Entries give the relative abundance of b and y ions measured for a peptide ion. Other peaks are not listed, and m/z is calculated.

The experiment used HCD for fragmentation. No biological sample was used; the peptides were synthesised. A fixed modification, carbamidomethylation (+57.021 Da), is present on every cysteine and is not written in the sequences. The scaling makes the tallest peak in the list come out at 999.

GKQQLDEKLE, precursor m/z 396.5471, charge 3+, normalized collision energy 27
148.060	150	y1+
186.124	220	b2+
221.624	60	b4++
261.145	110	y2+
278.166	20	b5++
314.182	160	b3+
317.158	40	y5++
335.680	10	b6++
373.700	50	y6++
389.239	290	y3+
442.241	519	b4+
518.282	480	y4+
520.790	20	b9++
555.325	40	b5+
565.806	30	y9++
633.309	999	y5+
670.352	20	b6+
746.393	100	y6+

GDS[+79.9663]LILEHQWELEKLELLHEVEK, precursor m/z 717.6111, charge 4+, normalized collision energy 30
147.113	90	y1+
173.056	100	b2+
276.155	30	y2+
321.166	40	y5++
340.054	90	b3+
375.224	40	y3+
377.708	20	y6++
493.952	30	y12+++
504.266	80	y4+
555.314	40	y9++
566.222	30	b5+
619.361	40	y10++
641.325	150	y5+
641.679	60	y15+++
683.882	40	y11++
687.365	190	y16+++
730.379	180	y17+++
740.424	130	y12++
754.409	70	y6+
768.074	999	y18+++
804.946	120	y13++
805.769	999	y19+++
843.464	210	y20+++
867.493	200	y7+
897.985	130	y14++
899.130	40	y21+++
962.015	90	y15++
996.536	80	y8+
1030.544	30	y16++
1109.620	50	y9+
1237.715	30	y10+

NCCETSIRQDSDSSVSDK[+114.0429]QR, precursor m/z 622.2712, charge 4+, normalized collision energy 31
175.119	60	y1+
275.081	180	b2+
303.178	100	y2+
330.675	30	y4++
374.191	170	y5++
423.725	80	y6++
435.112	30	b3+
467.241	20	y7++
510.757	30	y8++
541.256	20	y13+++
545.315	130	y3+
564.154	20	b4+
568.271	20	y9++
607.961	40	y15+++
660.342	230	y4+
676.272	30	b11++
684.658	30	y17+++
733.785	120	b12++
738.001	100	y18+++
747.374	999	y5+
777.301	40	b13++
791.345	30	y19+++
811.380	20	y13++
846.443	140	y6+
911.438	60	y15++
933.475	50	y7+
961.962	80	y16++
1020.507	20	y8+

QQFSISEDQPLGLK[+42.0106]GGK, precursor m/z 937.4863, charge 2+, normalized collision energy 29
147.113	50	y1+
204.134	50	y2+
257.124	400	b2+
261.156	500	y3+
404.193	140	b3+
431.261	539	y4+
491.225	50	b4+
544.345	130	y5+
601.367	619	y6+
714.451	40	y7+
811.504	999	y8+
939.562	160	y9+
1054.589	250	y10+
1183.632	180	y11+
1270.664	789	y12+
1383.748	100	y13+
1470.780	210	y14+
1617.848	120	y15+

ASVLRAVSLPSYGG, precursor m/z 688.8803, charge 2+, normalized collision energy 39
133.061	140	y2+
159.076	60	b2+
258.145	120	b3+
296.124	609	y3+
349.221	10	b7++
371.229	70	b4+
383.156	100	y4+
392.737	30	b8++
480.209	569	y5+
527.330	370	b5+
593.293	20	y6+
598.367	210	b6+
697.436	260	b7+
784.468	809	b8+
897.552	999	b9+
994.604	20	b10+
1006.532	30	y10+
1081.636	320	b11+
1119.616	40	y11+